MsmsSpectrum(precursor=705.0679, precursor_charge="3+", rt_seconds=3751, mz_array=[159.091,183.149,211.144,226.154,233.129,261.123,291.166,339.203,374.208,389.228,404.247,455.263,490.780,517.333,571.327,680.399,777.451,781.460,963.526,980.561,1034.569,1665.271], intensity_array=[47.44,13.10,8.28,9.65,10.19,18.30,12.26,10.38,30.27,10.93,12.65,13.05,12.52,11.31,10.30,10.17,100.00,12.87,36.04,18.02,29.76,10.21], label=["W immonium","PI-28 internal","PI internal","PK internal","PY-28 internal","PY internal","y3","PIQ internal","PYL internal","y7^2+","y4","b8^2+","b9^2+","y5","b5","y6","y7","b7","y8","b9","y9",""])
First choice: FPKPTPIQAVAWPYLLSGK
Assignment confidence: almost certain, 99%
Other candidates: none
Calculated monoisotopic mass: 2112.1772 Da
Precursor error: +2.2 ppm
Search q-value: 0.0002
Measured neutral mass: 2112.182 Da
Residues the ladder does not order: F1-T5, P6-I7, S17-K19

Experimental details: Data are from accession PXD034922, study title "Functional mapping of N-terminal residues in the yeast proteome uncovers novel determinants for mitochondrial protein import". Sample organism: Saccharomyces cerevisiae. Conditions of this sample: strain: BY4741; material: cells; genotype: ARD1-protein A tagged; treatment: bait Ard1p (NatA); extract: IgG affinity purification of translating ribosomes (sel-TRAP). The enzyme used for digestion was trypsin. The instrument was Q Exactive, and the fragmentation method was HCD.